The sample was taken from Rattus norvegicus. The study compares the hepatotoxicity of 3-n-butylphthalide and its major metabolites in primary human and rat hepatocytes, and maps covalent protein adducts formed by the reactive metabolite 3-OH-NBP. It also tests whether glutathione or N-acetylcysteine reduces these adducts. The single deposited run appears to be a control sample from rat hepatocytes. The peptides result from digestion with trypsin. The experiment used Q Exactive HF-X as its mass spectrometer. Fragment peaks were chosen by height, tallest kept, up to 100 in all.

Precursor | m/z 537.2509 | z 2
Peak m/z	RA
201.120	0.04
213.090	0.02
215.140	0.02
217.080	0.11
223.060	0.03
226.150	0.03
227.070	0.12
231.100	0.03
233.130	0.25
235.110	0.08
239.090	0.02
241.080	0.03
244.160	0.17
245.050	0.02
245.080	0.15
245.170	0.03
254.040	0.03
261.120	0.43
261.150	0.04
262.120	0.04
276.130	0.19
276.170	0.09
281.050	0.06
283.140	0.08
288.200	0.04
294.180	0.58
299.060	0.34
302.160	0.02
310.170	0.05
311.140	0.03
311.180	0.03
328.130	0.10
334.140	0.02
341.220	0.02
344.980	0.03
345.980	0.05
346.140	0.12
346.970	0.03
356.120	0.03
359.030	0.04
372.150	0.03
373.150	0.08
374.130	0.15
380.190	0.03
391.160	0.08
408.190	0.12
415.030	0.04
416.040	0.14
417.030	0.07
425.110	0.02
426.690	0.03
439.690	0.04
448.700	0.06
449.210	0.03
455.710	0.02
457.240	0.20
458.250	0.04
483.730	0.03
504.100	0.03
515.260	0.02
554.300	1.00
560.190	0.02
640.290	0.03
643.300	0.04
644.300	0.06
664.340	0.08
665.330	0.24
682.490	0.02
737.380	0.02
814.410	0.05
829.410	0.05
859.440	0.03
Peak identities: 294.180: y(2) +FK; 457.240: y(3) +Y; 554.300: y(4) +P; 829.410: y(6) +FQ; 245.080: b(2) +ED; 276.170: y(2)-H2O; 665.330: y(5)-NH3; 227.070: b(2)-H2O; 374.130: b(3)-H2O; 217.080: a(2); 391.160: internal-DFQ; 408.190: internal-PYF
Shortlist:
1) EDFQPYFK (highly likely)
Formula: C52H68N10O15; Matched intensity: 44%; Bonds covered: 4 of 7; Measured neutral mass: 1072.487 Da; Cleavage: one end was not made by the enzyme; Stretches of unproven order: E1-D2, F3-Q4, F7-K8